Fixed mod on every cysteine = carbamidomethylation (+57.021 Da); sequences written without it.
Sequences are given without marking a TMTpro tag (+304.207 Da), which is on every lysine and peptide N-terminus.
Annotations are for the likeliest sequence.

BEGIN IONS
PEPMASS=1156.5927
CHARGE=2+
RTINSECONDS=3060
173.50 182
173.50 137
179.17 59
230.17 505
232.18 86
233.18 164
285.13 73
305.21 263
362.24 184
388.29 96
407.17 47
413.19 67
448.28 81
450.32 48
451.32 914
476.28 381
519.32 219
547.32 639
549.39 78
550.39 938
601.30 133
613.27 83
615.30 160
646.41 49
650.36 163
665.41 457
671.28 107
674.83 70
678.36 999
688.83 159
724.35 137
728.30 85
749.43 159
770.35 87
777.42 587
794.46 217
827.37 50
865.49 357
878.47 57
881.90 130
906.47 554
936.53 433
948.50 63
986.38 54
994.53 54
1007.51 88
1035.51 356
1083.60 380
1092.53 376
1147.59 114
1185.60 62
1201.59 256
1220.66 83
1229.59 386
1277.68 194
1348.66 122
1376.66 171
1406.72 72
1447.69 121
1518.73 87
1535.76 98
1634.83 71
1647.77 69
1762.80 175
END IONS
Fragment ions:
ion	m/z
b4	678.36
y2	550.39
y1	451.32
b3	547.32
b5	777.42
b6	906.47
y3	665.41
y6	936.53
b9	1229.59
b2	476.28
y7	1083.60
b8	1092.53
y5	865.49
b7	1035.51
cleaved tag	305.21
a9	1201.59
a3	519.32
y4	794.46
y9	1277.68
b1	362.24
b14	1762.80
b10	1376.66
a4	650.36
b9^2	615.30
a5	749.43
b10^2	688.83
b11^2	724.35
b14^2	881.90
a10	1348.66
b11	1447.69
p-H2O^2	1147.59
y11	1535.76
a7	1007.51
b12	1518.73
y8	1220.66
a2	448.28
internal HF	285.13
y10	1406.72
y12	1634.83
b13	1647.77
internal GHFA	413.19
a6	878.47
Candidate sequences: {"GNAMVEEGHFAAEDVK": "very strong"}
Precursor neutral mass: 2311.171 Da

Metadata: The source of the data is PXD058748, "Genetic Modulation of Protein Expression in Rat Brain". The biological material was derived from Rattus norvegicus. Recorded for this sample: material: whole brain. Proteins were cut into peptides with trypsin. Mass spectrometer: Orbitrap Fusion. Fragmentation method: HCD.